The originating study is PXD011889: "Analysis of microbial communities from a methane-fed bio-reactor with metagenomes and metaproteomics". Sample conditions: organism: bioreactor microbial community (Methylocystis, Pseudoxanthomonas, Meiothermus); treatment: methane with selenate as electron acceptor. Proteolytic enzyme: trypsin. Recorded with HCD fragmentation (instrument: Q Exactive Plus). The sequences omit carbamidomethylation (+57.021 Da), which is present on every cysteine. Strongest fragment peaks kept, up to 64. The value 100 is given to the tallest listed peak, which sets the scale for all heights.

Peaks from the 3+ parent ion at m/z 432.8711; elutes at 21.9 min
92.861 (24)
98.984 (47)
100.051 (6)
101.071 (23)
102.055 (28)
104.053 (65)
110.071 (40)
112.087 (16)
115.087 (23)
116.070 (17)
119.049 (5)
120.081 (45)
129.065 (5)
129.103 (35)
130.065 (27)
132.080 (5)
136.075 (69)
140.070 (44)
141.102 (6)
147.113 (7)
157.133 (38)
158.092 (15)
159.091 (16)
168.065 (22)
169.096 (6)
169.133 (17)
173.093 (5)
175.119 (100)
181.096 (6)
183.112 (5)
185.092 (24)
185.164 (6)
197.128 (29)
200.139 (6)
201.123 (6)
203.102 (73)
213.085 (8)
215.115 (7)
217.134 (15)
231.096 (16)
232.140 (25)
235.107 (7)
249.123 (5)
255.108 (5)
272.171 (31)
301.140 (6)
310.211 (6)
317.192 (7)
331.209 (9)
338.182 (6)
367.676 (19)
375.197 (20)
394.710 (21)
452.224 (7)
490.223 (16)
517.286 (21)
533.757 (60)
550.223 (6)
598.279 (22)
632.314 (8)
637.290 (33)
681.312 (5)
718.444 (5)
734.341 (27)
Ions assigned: 175.119 is y1 +R | 232.140 is y2 +G | 331.209 is y3 +V | 517.286 is y4 +W | 632.314 is y5 +D | 394.710 is y6^2+ +R | 452.224 is y7^2+ +D | 533.757 is y8^2+ +Y | 598.279 is y9^2+ +E | 231.096 is b2 +TE | 158.092 is y1-NH3 | 215.115 is y2-NH3 | 213.085 is b2-H2O | 203.102 is a2 | 550.223 is internal YDRD | 102.055 is Imm-E | 112.087 is Imm-R-NH3 | 136.075 is Imm-Y | 159.091 is Imm-W
Peptide candidates: {"TEYDRDWVGR": "99%"}
PTMs: none; Monoisotopic mass: 1295.5895 Da; Matched intensity: 39%; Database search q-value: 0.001; Measured neutral mass: 1295.591 Da